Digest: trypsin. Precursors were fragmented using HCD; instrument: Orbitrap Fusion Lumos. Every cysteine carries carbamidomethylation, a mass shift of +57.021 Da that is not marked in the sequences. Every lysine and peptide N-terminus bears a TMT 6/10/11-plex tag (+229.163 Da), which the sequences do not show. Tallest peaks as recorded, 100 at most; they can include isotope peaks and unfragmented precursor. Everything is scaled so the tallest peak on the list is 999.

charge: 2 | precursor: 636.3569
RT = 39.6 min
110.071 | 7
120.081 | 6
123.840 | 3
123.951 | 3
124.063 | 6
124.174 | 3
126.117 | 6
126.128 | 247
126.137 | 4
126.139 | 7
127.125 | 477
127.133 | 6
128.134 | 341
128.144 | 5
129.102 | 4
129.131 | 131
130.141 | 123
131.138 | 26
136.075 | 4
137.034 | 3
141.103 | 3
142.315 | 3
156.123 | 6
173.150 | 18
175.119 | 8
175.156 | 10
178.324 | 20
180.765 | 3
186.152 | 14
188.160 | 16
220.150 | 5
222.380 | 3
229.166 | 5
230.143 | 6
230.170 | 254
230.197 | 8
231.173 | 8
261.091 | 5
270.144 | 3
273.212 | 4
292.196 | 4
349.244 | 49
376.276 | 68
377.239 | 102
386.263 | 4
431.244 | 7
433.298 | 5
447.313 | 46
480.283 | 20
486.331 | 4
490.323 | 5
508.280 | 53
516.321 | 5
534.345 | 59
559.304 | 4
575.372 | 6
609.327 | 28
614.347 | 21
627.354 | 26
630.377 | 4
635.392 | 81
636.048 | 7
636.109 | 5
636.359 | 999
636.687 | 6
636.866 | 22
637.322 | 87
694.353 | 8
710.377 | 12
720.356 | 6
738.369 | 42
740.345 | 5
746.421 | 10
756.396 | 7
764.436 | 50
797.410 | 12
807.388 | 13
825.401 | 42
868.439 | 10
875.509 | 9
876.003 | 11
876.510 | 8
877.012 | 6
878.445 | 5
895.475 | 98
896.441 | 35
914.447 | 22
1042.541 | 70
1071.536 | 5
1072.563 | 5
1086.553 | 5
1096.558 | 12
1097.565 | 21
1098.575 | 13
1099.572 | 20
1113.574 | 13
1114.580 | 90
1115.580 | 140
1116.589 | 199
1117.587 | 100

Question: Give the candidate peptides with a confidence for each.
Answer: FMETSAK (good, 95%)

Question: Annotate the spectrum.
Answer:
* 636.359 = p++
* 127.125 = reporter
* 128.134 = reporter
* 230.170 = tag ion
* 126.128 = reporter
* 129.131 = reporter
* 130.141 = reporter
* 377.239 = b1
* 895.475 = y6
* 376.276 = y1
* 534.345 = y3
* 508.280 = b2
* 764.436 = y5
* 349.244 = a1
* 447.313 = y2
* 825.401 = b5
* 738.369 = b4
* 896.441 = b6
* 609.327 = a3
* 131.138 = reporter
* 627.354 = p-H2O++
* 636.866 = p++ isotope
* 480.283 = a2
* 807.388 = b5-H2O
* 797.410 = a5
* 710.377 = a4
* 746.421 = y5-H2O
* 868.439 = a6
* 231.173 = tag ion isotope
* 127.133 = reporter
* 720.356 = b4-H2O
* 120.081 = F immonium
* 126.117 = reporter
* 126.137 = reporter

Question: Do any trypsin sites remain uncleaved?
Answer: None present.